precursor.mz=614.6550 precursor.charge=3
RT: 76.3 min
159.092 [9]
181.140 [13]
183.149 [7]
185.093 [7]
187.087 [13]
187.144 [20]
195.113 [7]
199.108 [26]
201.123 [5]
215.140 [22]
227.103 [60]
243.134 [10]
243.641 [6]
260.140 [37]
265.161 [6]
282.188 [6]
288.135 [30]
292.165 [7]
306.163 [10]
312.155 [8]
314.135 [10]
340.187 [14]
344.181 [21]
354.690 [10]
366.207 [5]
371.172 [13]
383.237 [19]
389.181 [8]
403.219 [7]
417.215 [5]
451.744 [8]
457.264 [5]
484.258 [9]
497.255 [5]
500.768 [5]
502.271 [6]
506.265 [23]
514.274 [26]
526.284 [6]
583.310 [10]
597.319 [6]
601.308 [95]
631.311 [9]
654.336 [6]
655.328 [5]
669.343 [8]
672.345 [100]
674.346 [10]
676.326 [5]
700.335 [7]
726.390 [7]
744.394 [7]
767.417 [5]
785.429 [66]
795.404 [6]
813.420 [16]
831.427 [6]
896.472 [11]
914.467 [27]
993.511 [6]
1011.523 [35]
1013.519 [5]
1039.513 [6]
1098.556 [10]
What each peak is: 181.14 y_1 +R(+6); 282.19 y_2 +T; 383.24 y_3 +T; 514.27 y_4 +M; 601.31 y_5 +S; 672.35 y_6 +A; 785.43 y_7 +L; 914.47 y_8 +E; 1011.52 y_9 +P; 506.27 y_9^2; 1098.56 y_10 +S; 288.14 b_2 +TW; 389.18 b_3 +T; 502.27 b_4 +L; 631.31 b_5 +E; 744.39 b_6 +L; 831.43 b_7 +S; 265.16 y_2-NH3; 366.21 y_3-NH3; 497.26 y_4-NH3; 654.34 y_6-H2O; 655.33 y_6-NH3; 767.42 y_7-H2O; 896.47 y_8-H2O; 993.51 y_9-H2O; 597.32 y_11-H2O^2; 371.17 b_3-H2O; 484.26 b_4-H2O; 726.39 b_6-H2O; 813.42 b_7-H2O; 1039.51 b_9-H2O; 260.14 a_2; 185.09 int(SP); 187.14 int(TL-CO); 199.11 int(PE-CO); 201.12 int(LS); 215.14 int(TL); 227.10 int(PE); 243.13 int(LE); 314.14 int(SPE); 340.19 int(PEL); 344.18 int(TLE); 457.26 int(TLEL); 159.09 immonium W
Interpretation: TWTLELSPELASMTTR(+6) [99%]
PTMs: a heavy SILAC label on R16 | Matched intensity: 85% | Species: Homo sapiens | Order not fixed by the main ion series: T1-W2

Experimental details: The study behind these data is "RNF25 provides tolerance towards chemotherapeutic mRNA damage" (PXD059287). Derived from Homo sapiens. Sample conditions: strain: HAP1; material: cells; dose: 5 µM; time: 4 hours; extract: diGly (ubiquitin remnant) peptide enrichment. Digestion of the proteins employed trypsin. The measurements used Q Exactive Plus as the mass spectrometer and HCD for fragmentation.